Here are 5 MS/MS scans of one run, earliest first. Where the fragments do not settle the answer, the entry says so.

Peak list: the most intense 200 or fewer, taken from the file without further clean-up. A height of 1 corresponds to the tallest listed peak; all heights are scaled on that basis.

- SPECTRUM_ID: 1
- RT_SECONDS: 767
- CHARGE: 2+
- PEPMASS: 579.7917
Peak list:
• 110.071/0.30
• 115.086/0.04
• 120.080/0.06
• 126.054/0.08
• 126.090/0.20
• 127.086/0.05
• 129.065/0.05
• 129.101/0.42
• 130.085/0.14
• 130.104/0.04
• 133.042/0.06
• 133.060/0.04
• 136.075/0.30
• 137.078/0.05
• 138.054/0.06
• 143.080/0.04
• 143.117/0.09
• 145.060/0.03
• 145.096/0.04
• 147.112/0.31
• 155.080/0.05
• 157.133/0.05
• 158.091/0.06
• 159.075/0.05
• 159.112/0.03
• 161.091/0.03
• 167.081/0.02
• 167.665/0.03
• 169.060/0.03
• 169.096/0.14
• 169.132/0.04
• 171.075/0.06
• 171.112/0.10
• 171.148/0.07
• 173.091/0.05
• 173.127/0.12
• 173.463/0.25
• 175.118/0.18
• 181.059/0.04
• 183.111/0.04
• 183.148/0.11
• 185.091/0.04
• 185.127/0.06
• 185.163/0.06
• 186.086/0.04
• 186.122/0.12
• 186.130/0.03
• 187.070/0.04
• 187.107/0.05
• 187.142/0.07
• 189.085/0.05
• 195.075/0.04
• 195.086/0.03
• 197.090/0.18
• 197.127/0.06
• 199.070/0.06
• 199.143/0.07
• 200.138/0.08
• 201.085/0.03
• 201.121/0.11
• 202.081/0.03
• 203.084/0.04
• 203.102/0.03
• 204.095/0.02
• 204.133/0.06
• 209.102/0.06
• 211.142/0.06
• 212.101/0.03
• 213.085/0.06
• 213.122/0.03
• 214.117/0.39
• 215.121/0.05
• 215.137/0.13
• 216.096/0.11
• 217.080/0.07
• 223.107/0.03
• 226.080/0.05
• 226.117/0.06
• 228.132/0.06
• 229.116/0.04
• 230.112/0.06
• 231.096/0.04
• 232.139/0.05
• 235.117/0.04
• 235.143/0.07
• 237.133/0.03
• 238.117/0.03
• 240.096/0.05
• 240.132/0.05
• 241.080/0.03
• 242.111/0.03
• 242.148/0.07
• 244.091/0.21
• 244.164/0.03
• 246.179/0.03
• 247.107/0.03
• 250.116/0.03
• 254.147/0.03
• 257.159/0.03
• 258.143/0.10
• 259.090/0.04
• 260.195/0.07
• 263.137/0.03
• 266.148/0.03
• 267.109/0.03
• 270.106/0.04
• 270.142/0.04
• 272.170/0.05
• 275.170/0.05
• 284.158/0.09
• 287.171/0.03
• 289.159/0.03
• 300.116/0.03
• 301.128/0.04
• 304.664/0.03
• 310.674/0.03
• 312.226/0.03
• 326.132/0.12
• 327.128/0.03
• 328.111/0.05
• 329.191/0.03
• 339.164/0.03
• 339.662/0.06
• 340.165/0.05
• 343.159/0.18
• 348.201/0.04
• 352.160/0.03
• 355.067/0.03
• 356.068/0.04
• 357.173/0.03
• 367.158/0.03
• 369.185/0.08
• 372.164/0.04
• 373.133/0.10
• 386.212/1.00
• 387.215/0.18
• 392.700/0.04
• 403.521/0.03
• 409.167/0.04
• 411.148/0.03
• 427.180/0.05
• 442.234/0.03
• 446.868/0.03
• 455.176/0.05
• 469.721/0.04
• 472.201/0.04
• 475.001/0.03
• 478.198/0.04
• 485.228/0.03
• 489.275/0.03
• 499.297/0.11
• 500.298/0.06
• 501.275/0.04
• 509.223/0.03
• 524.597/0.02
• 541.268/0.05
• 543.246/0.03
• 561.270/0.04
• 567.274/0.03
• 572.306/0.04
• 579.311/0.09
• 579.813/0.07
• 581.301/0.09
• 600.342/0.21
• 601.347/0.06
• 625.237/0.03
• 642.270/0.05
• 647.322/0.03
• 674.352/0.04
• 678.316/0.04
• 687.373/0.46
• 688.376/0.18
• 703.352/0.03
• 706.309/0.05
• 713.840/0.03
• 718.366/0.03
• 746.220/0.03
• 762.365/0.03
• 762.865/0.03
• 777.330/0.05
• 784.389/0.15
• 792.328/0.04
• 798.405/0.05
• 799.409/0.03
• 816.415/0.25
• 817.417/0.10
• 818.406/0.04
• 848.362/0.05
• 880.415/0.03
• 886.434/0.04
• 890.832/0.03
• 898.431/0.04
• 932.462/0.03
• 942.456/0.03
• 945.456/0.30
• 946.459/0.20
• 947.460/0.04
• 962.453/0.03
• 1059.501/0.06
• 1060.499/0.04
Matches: {"VNEESTIPNR": "firm"}
PTMs: none
Mass error: +1.0 ppm
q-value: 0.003
Residues whose order the peaks leave open: none
Assigned peaks: y1-NH3 (158.091); y1 (175.118); a2 (186.122); b2-NH3 (197.090); b2 (214.117); b2 isotope (215.121); y2 (289.159); b3-NH3 (326.132); b3 (343.159); y3-NH3 (369.185); int(NEE) (373.133); y3 (386.212); y3 isotope (387.215); b4-NH3 (455.176); b4 (472.201); y4 (499.297); y4 isotope (500.298); y5 (600.342); y5 isotope (601.347); b6-H2O (642.270); y6 (687.373); y6 isotope (688.376); y7-H2O (798.405); y7-H2O isotope (799.409); y7 (816.415); y7 isotope (817.417); y8 (945.456); y8 isotope (946.459); y8 2nd isotope (947.460); y9 (1059.501); y9 isotope (1060.499)

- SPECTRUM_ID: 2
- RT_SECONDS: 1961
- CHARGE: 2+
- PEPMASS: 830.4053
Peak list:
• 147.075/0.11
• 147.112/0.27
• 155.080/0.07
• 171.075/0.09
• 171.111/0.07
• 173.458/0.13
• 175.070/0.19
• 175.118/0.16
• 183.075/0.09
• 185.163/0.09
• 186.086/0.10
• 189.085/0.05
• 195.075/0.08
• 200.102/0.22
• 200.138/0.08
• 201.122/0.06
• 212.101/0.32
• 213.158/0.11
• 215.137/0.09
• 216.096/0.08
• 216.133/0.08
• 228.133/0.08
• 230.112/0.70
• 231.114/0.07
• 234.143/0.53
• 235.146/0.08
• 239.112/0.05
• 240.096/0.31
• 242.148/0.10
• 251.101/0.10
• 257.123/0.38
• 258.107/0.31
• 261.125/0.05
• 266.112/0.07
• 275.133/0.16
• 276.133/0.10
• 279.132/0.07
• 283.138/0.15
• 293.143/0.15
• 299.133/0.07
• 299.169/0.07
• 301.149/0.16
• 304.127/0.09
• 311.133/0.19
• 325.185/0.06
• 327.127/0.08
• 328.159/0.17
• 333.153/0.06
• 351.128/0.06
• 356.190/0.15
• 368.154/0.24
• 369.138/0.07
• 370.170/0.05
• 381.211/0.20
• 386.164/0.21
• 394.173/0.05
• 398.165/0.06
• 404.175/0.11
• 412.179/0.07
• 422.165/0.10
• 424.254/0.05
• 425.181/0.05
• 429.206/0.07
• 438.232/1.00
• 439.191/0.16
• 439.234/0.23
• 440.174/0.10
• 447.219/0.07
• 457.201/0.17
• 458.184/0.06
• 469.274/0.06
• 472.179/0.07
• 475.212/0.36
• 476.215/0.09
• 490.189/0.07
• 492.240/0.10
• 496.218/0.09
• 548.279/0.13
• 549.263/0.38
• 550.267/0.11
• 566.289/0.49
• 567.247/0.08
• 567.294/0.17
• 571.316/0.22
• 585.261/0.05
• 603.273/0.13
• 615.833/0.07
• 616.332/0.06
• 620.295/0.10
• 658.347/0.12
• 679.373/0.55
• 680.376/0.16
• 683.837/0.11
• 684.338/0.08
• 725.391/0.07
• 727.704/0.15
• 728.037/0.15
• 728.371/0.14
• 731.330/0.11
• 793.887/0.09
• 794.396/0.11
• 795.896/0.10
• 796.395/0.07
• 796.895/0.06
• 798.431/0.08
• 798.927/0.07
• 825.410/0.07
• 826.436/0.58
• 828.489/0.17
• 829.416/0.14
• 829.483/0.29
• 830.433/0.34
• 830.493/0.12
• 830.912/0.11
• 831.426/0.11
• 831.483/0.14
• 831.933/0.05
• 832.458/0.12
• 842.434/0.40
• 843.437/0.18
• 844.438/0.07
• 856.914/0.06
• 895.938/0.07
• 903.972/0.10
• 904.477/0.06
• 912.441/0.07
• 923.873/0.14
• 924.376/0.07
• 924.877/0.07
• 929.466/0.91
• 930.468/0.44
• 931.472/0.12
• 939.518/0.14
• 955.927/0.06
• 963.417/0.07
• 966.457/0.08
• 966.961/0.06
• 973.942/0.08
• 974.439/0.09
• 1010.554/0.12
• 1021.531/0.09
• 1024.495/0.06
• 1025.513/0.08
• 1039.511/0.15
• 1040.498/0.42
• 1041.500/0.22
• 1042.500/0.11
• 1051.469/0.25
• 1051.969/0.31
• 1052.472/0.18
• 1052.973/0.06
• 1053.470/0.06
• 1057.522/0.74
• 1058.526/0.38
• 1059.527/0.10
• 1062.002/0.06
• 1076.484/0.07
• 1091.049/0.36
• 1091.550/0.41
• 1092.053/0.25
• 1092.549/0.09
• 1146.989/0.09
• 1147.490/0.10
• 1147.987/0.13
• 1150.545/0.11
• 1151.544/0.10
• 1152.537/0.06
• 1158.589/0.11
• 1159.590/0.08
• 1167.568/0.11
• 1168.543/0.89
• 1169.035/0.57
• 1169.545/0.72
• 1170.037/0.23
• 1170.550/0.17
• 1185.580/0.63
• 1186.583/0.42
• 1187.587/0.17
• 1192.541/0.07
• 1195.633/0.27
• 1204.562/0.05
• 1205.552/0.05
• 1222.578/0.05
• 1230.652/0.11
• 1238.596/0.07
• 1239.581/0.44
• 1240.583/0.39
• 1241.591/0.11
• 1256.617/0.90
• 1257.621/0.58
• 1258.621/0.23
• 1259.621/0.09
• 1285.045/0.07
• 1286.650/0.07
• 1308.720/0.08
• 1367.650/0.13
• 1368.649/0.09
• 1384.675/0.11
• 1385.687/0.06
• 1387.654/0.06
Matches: {"SSTQAQQSYLQGFSK": "firm"}
PTMs: none
Mass error: +3.6 ppm
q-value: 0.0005
Residues whose order the peaks leave open: none
Assigned peaks: a2 (147.075); y1 (147.112); int(ST-H2O) (171.075); b2 (175.070); int(QG) (186.086); int(ST) (189.085); int(QA) (200.102); int(TQ-H2O) (212.101); int(QS) (216.096); y2-H2O (216.133); int(TQ) (230.112); int(TQ) isotope (231.114); y2 (234.143); y2 isotope (235.146); int(LQ) (242.148); int(SY) (251.101); int(QQ) (257.123); b3-H2O (258.107); int(TQA-H2O) (283.138); int(LQG) (299.169); int(TQA) (301.149); int(QAQ) (328.159); int(QGF) (333.153); y3 (381.211); b4-H2O (386.164); b4 (404.175); int(TQAQ) (429.206); y4 (438.232); y4 isotope (439.234); a5 (447.219); b5-H2O (457.201); b5-NH3 (458.184); b5 (475.212); b5 isotope (476.215); int(QSYL) (492.240); y5-H2O (548.279); y5-NH3 (549.263); y5-NH3 isotope (550.267); y5 (566.289); y5 isotope (567.294); b6-H2O (585.261); b6 (603.273); y11-NH3++ (620.295); y6 (679.373); y6 isotope (680.376); y12-H2O++ (683.837); y12-H2O++ isotope (684.338); b7 (731.330); y7-NH3 (825.410); y7 (842.434); y7 isotope (843.437); y7 2nd isotope (844.438); y8-NH3 (912.441); y8 (929.466); y8 isotope (930.468); y8 2nd isotope (931.472); b9-H2O (963.417); y9-H2O (1039.511); y9-NH3 (1040.498); y9-NH3 isotope (1041.500); y9-NH3 2nd isotope (1042.500); y9 (1057.522); y9 isotope (1058.526); y9 2nd isotope (1059.527); b10-H2O (1076.484); y10-H2O (1167.568); y10 (1185.580); y10 isotope (1186.583); y10 2nd isotope (1187.587); y11-H2O (1238.596); y11-NH3 (1239.581); y11-NH3 isotope (1240.583); y11-NH3 2nd isotope (1241.591); y11 (1256.617); y11 isotope (1257.621); y11 2nd isotope (1258.621); y11 3rd isotope (1259.621); y12-NH3 (1367.650); y12-NH3 isotope (1368.649); y12 (1384.675); y12 isotope (1385.687)

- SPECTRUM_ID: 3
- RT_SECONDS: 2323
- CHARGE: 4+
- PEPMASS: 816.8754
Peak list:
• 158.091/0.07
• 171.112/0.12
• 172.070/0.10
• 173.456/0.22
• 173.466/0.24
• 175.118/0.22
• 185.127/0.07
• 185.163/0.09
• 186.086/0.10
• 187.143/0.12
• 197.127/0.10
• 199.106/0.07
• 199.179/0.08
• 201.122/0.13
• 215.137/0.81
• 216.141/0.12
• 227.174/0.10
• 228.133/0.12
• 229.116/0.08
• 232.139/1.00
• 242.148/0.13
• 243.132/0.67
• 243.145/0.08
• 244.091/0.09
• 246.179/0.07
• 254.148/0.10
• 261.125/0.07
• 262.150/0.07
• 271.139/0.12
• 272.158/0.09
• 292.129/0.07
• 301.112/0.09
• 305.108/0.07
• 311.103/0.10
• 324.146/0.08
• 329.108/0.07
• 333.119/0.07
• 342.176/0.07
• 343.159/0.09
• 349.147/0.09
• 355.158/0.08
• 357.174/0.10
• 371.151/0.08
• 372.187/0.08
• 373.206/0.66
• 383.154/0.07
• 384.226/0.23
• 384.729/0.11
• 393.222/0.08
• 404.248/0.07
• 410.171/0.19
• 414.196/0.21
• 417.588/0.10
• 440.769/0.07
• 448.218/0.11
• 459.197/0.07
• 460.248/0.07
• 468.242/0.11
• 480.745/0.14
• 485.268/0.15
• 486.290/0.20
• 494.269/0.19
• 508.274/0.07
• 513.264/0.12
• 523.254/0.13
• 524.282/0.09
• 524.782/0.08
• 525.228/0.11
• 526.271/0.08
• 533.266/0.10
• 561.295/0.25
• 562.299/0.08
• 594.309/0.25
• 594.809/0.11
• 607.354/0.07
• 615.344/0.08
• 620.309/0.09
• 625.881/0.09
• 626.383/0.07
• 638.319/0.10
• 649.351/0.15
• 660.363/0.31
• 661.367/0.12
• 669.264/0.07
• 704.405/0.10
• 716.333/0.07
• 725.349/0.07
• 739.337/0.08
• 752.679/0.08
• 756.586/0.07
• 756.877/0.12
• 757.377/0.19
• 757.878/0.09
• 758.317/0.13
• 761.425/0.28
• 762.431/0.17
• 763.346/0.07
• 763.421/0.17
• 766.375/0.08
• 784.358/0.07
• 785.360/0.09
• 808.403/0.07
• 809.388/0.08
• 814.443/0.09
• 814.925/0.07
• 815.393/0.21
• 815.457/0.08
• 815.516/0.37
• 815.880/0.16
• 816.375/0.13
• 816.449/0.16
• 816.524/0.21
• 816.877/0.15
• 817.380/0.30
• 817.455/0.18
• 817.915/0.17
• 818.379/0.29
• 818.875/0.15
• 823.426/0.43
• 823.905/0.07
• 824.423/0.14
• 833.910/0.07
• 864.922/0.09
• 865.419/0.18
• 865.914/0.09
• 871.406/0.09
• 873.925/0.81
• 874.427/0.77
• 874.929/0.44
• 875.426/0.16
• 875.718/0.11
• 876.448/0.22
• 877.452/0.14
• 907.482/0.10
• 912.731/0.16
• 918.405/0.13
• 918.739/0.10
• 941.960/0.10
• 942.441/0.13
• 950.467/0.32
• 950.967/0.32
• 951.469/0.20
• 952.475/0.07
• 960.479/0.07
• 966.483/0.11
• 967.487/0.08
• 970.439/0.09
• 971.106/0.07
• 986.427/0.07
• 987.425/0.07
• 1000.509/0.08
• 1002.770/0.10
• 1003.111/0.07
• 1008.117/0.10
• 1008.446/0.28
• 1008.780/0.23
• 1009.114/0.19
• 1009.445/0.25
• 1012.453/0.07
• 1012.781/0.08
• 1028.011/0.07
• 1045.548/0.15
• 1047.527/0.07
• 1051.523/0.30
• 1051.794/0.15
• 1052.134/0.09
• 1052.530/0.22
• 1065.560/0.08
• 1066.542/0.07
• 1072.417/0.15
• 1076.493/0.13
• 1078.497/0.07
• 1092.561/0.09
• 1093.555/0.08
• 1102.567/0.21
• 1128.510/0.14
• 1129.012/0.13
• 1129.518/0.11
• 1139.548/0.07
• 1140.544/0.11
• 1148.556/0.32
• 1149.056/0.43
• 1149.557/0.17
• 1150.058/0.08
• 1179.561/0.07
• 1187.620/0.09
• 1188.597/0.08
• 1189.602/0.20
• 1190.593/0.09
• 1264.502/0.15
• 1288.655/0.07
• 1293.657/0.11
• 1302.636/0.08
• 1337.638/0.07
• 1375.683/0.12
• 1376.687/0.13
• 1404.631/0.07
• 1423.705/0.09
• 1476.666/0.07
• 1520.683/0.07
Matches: {"IENGVQAC(+57.02)HPTGC(+57.02)GHC(+57.02)LAN(+0.98)GGLHYVTLDGR": "fair"}
Assigned peaks: y1-NH3 (158.091); y1 (175.118); a2 (215.137); a2 isotope (216.141); int(GGL) (228.133); y2 (232.139); b2 (243.132); int(AN(+0.98)G) (244.091); int(NGV) (271.139); int(ENG) (301.112); int(N(+0.98)GGL) (343.159); b3 (357.174); b4 (414.196); int(VQAC(+57.02)) (459.197); y4 (460.248); y8++ (480.745); a5 (485.268); b5 (513.264); y5 (561.295); y5 isotope (562.299); y11++ (594.309); y11++ isotope (594.809); y6 (660.363); y6 isotope (661.367); y21+++ (752.679); y7 (823.426); y7 isotope (824.423); y8 (960.479); y28+++ (1008.117); y28+++ isotope (1008.446); y28+++ 2nd isotope (1008.780); y28+++ 3rd isotope (1009.114); y21++ (1128.510); y21++ isotope (1129.012); y21++ 2nd isotope (1129.518); y12 (1302.636)

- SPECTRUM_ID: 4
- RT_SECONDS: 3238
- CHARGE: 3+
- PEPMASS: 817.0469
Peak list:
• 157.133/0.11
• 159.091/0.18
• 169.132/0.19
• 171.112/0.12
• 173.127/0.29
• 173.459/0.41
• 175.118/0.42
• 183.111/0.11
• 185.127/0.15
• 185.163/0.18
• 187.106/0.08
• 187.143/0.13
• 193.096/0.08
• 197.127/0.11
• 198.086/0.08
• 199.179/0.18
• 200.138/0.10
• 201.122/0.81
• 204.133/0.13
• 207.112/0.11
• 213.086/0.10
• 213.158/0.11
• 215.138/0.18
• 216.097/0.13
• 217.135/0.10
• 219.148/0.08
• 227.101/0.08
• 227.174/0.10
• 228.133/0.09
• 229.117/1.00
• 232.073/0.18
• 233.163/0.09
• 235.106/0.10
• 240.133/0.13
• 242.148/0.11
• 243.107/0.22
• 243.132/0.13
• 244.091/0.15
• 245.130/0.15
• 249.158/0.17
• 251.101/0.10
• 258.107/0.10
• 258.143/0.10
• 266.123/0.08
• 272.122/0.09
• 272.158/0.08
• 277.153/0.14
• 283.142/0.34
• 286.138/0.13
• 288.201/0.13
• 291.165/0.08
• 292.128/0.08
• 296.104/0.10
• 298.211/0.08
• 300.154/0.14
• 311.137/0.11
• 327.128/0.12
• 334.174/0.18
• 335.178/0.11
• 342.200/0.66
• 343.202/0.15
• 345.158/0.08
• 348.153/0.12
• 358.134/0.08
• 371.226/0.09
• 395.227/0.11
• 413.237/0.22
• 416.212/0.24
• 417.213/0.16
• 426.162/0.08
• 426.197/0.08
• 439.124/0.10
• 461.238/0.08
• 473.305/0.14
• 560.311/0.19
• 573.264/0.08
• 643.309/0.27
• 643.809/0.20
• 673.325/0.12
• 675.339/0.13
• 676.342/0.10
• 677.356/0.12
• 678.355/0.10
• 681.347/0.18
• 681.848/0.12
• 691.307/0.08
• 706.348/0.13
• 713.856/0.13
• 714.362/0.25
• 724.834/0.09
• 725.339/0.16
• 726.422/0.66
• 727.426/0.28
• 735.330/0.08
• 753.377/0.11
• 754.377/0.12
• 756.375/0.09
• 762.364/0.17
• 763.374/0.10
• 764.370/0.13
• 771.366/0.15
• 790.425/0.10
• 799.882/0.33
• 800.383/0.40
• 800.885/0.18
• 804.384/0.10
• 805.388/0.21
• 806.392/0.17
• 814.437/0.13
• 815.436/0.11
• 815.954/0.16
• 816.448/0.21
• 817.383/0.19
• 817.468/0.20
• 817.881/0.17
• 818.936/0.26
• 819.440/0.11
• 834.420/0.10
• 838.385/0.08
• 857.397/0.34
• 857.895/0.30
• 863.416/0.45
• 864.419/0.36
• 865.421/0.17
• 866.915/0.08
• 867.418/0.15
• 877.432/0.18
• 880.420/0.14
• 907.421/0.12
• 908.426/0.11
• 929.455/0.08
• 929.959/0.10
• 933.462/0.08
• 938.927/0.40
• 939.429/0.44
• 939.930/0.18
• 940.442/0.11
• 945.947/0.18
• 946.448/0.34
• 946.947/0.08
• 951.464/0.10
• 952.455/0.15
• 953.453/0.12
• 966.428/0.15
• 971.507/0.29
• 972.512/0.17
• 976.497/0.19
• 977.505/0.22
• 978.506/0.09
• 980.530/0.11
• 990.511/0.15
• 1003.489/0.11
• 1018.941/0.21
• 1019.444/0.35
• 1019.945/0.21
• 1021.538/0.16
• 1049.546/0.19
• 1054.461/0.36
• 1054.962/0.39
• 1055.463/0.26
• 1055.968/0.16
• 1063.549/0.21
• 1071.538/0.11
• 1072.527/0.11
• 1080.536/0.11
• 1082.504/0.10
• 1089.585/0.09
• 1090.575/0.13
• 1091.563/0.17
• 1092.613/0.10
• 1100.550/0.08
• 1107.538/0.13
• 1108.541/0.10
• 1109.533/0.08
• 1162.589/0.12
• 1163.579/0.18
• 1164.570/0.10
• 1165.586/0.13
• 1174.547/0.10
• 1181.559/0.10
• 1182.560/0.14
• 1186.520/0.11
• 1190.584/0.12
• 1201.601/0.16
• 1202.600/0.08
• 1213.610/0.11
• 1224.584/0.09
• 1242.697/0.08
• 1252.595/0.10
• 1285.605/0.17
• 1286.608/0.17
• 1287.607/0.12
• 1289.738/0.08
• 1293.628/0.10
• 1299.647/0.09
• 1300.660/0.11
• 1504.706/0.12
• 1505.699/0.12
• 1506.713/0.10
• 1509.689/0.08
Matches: {"DLIAC(+57.02)YDGN(+0.98)GSNFGTHPQNVLR": "good"}
PTMs: carbamidomethylation on C5 and deamidation on N9
Mass error: +2.5 ppm
Residues whose order the peaks leave open: D1-L2, G10-F13, G14-H16, P17-V20
Assigned peaks: y1 (175.118); a2 (201.122); b2 (229.117); y2 (288.201); int(LIA) (298.211); b3 (342.200); b3 isotope (343.202); int(IAC(+57.02)) (345.158); b4-H2O (395.227); b4 (413.237); int(C(+57.02)YD) (439.124); b5 (573.264); y13++ (713.856); y6 (726.422); y6 isotope (727.426); y14-H2O++ (762.364); y14++ (771.366); y15++ (799.882); y15++ isotope (800.383); y15++ 2nd isotope (800.885); y16++ (857.397); y16++ isotope (857.895); y17++ (938.927); y17++ isotope (939.429); y17++ 2nd isotope (939.930); y18++ (1018.941); y18++ isotope (1019.444); y18++ 2nd isotope (1019.945); y9 (1021.538); y19++ (1054.461); y19++ isotope (1054.962); y19++ 2nd isotope (1055.463); y19++ 3rd isotope (1055.968)

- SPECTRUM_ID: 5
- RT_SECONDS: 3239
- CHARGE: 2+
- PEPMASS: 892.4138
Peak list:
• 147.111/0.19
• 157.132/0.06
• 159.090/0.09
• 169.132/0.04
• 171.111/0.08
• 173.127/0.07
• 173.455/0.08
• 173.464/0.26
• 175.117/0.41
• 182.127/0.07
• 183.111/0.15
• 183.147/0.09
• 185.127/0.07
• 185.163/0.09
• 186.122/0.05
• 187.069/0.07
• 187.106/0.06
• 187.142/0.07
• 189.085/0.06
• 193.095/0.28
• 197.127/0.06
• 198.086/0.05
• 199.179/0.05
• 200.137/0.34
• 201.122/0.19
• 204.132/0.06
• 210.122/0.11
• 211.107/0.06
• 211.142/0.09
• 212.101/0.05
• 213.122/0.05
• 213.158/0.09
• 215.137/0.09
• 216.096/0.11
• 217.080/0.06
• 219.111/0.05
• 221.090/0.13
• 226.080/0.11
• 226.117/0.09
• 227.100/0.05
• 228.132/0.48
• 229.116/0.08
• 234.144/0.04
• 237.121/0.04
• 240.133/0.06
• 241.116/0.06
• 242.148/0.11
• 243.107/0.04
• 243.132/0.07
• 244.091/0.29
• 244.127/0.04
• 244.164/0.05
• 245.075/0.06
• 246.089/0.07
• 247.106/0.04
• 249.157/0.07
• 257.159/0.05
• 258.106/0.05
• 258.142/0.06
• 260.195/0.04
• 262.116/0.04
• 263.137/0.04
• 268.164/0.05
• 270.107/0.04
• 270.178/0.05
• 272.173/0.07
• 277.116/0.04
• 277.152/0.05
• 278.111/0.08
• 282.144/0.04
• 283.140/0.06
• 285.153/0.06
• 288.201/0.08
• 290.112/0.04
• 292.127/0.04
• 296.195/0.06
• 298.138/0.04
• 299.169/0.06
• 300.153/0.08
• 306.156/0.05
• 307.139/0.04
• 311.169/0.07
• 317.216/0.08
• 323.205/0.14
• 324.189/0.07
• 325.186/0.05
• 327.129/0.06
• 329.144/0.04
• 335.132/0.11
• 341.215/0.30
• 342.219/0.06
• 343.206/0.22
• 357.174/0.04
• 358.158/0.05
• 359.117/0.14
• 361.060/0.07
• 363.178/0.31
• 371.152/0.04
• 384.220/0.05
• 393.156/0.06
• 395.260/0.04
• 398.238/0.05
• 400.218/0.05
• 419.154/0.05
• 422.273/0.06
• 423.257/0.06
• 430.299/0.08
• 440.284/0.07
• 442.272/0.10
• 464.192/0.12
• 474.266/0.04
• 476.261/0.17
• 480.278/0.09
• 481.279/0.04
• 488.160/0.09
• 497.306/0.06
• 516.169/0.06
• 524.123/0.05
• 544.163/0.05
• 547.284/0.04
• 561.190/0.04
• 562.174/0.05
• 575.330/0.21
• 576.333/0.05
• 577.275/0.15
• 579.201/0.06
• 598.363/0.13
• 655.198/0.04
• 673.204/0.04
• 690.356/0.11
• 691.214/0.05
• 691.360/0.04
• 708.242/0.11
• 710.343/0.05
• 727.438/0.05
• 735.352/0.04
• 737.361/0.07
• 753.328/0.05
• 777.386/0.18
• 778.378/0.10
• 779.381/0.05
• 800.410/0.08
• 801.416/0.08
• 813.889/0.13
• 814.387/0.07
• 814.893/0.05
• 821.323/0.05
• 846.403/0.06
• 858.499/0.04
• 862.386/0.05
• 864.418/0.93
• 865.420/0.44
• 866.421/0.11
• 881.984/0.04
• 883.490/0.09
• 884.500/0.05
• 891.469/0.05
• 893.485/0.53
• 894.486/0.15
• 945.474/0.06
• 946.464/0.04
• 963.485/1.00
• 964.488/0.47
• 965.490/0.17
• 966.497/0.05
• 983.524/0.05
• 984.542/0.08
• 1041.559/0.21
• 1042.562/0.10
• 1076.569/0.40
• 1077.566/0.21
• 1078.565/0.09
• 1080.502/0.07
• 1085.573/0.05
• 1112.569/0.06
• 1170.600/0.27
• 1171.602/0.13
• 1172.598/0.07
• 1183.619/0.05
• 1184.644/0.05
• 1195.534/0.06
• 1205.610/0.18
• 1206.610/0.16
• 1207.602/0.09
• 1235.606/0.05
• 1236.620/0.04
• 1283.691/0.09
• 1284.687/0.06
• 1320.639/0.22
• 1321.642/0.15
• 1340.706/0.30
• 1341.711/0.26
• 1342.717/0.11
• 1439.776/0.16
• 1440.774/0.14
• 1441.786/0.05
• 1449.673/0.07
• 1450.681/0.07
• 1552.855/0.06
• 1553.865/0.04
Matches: {"GYNEDEIVSSDIVGMR": "firm"}
PTMs: none
Mass error: +2.0 ppm
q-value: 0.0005
Residues whose order the peaks leave open: G1-Y2, I12-V13
Assigned peaks: y1 (175.117); a2 (193.095); b2 (221.090); int(IVG) (270.178); y2 (306.156); a3 (307.139); b3 (335.132); int(DEI) (358.158); int(NED) (359.117); y3 (363.178); int(NEDE) (488.160); b5-H2O (561.190); b5-NH3 (562.174); y5 (575.330); y5 isotope (576.333); b5 (579.201); y6 (690.356); b6-NH3 (691.214); y6 isotope (691.360); b6 (708.242); y7 (777.386); b7 (821.323); y8-H2O (846.403); y8 (864.418); y8 isotope (865.420); y8 2nd isotope (866.421); y9-H2O (945.474); y9-NH3 (946.464); y9 (963.485); y9 isotope (964.488); y9 2nd isotope (965.490); y9 3rd isotope (966.497); y10 (1076.569); y10 isotope (1077.566); y10 2nd isotope (1078.565); y11 (1205.610); y11 isotope (1206.610); y12 (1320.639); y12 isotope (1321.642); y13 (1449.673); y13 isotope (1450.681)

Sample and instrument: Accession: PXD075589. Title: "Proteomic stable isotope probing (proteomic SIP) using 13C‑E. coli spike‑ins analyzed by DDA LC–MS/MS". The sample: organism: mouse gut microbiome with Escherichia coli spike-in; material: feces peptides spiked with E. coli peptides; treatment: 13C-labeled E. coli peptide spike-in; dose: 50 atom% 13C. Digestion protease: trypsin. Instrument = Orbitrap Fusion; fragmentation = HCD.